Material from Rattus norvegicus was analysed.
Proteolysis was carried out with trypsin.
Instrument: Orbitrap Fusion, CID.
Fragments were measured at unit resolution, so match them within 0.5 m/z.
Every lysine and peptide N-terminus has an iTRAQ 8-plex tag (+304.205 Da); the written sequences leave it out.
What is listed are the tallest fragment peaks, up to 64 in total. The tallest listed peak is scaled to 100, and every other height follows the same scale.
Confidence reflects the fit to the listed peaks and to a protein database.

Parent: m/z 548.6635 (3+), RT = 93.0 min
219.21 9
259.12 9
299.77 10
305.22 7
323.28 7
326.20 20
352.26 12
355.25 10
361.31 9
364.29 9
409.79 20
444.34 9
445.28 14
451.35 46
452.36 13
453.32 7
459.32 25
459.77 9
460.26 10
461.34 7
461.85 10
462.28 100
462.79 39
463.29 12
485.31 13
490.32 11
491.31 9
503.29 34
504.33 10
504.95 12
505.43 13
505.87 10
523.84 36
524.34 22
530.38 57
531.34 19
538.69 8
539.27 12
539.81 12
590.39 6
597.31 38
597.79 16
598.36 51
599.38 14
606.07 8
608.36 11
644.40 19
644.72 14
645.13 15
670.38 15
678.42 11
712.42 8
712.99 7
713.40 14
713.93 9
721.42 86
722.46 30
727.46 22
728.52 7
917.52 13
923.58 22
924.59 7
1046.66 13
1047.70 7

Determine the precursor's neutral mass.
1642.969 Da, the result of (m/z minus 1.00728) times 3.

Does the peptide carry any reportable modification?
No reportable modification.

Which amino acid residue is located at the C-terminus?
Lysine (K)

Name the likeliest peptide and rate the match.
TTTLPVEFK 99%

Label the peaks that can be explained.
* 451.35 = y1+
* 598.36 = y2+
* 299.77 = y2++
* 727.46 = y3+
* 364.29 = y3++
* 923.58 = y5+
* 462.28 = y5++
* 608.36 = b3+
* 721.42 = b4+
* 361.31 = b4++
* 409.79 = b5++
* 917.52 = b6+
* 459.32 = b6++
* 1046.66 = b7+
* 523.84 = b7++
* 597.31 = b8++
* 590.39 = b3-H2O+
* 352.26 = b4-H2O++
* 452.36 = y1+ 13C
* 599.38 = y2+ 13C
* 722.46 = b4+ 13C
* 728.52 = y3+ 13C
* 924.59 = y5+ 13C
* 1047.70 = b7+ 13C

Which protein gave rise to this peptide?
CCN family member 2 (Ccn2, Q9R1E9), residues 296 to 304; the same sequence is also encoded elsewhere (other genes: 2).

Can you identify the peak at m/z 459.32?
m/z 459.32 is due to b6++, that is, the first 6 residues (TTTLPV), charge 2+.